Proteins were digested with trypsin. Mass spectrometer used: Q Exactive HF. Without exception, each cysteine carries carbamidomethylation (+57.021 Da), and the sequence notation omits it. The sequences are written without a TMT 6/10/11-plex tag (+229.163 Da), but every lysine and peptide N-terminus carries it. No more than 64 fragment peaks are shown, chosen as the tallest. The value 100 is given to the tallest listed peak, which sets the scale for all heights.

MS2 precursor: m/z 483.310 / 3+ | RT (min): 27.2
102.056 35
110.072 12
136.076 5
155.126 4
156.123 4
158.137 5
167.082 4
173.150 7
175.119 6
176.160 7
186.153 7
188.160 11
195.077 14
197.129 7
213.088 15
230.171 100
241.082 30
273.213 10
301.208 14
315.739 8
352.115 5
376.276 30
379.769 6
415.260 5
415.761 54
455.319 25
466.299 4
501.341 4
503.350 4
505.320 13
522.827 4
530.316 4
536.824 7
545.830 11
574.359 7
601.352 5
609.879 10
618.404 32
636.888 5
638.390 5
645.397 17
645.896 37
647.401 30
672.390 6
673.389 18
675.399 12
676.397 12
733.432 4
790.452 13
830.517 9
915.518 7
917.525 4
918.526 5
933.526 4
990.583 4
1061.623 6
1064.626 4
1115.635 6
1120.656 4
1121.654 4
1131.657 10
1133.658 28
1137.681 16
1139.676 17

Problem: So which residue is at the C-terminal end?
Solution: Residue: lysine (K).

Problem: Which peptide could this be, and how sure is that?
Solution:
1. AKGN[Deamidated]LEK | firm, 99%

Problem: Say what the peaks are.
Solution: 230.171 -> intact tag, 415.761 -> b4(2+), 102.056 -> immonium E, 618.404 -> y3, 376.276 -> y1, 301.208 -> b1, 505.320 -> y2, 790.452 -> y5, 273.213 -> a1, 830.517 -> b4, 536.824 -> b6(2+), 574.359 -> y6(2+), 733.432 -> y4, 530.316 -> int(KGN[Deamidated])

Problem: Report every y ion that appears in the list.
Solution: y1, y2, y3, y4, y5 and y6.

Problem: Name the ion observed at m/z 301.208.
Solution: That's b1 at m/z 301.208, in other words the first residue (A), charge 1+.

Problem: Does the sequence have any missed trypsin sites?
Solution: The chain stayed uncut after K2, which makes 1.